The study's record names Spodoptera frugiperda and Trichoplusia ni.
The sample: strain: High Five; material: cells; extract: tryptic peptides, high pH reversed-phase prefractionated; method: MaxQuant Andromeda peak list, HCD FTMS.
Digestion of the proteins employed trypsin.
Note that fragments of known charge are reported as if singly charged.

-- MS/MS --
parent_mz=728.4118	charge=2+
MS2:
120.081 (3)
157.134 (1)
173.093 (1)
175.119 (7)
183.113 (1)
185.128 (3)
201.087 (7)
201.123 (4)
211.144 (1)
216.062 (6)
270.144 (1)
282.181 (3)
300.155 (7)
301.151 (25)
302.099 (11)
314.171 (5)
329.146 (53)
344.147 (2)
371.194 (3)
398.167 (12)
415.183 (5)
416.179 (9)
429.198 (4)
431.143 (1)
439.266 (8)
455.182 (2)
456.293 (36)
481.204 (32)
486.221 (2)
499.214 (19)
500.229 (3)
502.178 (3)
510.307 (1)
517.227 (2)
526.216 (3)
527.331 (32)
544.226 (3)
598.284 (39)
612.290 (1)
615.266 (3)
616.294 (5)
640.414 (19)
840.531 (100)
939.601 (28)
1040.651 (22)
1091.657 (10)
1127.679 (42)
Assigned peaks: 157.134 (int LA-CO); 175.119 (y(1)); 183.113 (int IS-H2O); 185.128 (int LA); 201.123 (int IS); 216.062 (b(2)); 282.181 (int LAP); 301.151 (a(3)); 329.146 (b(3)); 398.167 (b(4)-H2O); 416.179 (b(4)); 439.266 (y(4)-NH3); 456.293 (y(4)); 499.214 (b(5)-H2O); 510.307 (y(5)-NH3); 517.227 (b(5)); 527.331 (y(5)); 598.284 (b(6)-H2O); 616.294 (b(6)); 640.414 (y(6)); 840.531 (y(8)); 939.601 (y(9)); 1040.651 (y(10)); 1127.679 (y(11))
Top candidate: (+43.01)-GDISTVISLAPALR [0.90]
Calculated monoisotopic mass: 1454.8093 Da
Error: -0.2 ppm
Taxon: Trichoplusia ni
Neutral mass: 1454.809 Da
Order not shown by the fragments: G1-D2, I7-S8, P11-L13